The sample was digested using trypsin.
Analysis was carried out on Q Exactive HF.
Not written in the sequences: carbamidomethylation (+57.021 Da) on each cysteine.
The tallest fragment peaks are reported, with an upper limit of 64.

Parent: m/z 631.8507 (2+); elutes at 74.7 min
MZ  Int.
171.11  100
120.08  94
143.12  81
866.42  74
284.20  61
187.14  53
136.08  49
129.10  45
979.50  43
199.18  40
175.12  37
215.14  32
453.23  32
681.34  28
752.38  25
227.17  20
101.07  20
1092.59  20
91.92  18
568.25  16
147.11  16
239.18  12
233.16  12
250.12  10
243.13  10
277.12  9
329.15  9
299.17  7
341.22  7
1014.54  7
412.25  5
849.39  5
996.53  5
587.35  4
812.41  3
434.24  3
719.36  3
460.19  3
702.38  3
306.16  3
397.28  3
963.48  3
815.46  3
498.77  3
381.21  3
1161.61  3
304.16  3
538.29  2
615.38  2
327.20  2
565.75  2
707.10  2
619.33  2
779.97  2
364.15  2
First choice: AVLLNALDFMR (0.99)
Modifications: none
Formula: C57H95N15O15S
Error: +1.2 ppm
Intensity explained: 66%
Cleavages seen: 9 of 10
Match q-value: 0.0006
Marked peaks: Imm-F at 120.08, a2 at 143.12, b2 at 171.11, y1 at 175.12, int. LL-CO at 199.18, int. LL at 227.17, b3 at 284.20, int. LNA at 299.17, y2 at 306.16, int. LLN at 341.22, b4 at 397.28, int. LLNA at 412.25, y3 at 453.23, y4 at 568.25, y5 at 681.34, y6 at 752.38, y7-NH3 at 849.39, y7 at 866.42, y8 at 979.50, y9 at 1092.59